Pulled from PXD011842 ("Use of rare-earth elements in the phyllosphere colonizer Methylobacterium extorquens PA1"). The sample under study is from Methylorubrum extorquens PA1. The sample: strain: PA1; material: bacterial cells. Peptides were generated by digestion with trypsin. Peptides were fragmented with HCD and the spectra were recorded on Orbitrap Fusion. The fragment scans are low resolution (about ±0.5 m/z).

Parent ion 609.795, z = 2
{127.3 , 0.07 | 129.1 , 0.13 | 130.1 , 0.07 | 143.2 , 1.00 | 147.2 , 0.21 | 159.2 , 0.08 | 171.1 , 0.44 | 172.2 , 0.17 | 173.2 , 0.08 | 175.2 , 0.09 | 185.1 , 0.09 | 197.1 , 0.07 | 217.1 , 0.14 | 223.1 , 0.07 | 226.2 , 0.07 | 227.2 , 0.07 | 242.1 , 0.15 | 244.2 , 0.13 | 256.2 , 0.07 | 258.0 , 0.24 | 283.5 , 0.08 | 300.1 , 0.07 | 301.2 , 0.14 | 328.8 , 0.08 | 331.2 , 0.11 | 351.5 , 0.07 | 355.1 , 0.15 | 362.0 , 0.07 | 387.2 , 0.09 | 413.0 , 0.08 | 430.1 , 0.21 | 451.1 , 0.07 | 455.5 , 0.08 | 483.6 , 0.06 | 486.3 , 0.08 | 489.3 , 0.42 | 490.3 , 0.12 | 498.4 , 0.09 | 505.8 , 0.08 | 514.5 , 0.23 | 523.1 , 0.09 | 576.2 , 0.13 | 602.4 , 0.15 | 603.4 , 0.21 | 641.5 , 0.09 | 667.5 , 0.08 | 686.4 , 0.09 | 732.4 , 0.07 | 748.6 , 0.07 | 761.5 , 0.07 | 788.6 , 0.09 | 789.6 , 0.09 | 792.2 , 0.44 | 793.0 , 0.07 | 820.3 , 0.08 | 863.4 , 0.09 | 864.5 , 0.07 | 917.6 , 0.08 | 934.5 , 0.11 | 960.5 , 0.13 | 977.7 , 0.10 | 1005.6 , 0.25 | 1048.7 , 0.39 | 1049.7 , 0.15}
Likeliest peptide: K[Carbamyl]EEADPLAM[Oxidation]R
Probability: 70%
Alternatives: [Carbamyl]-KEEADPLAM[Oxidation]R (15%)
The doubt is over which residue is modified.
Taxon: Methylorubrum extorquens
Peak labels, assuming the first:
175.2  y1
301.2  b2
430.1  b3
489.3  y4-NH3
490.3  y4-NH3 isotope
603.4  y5
789.6  y7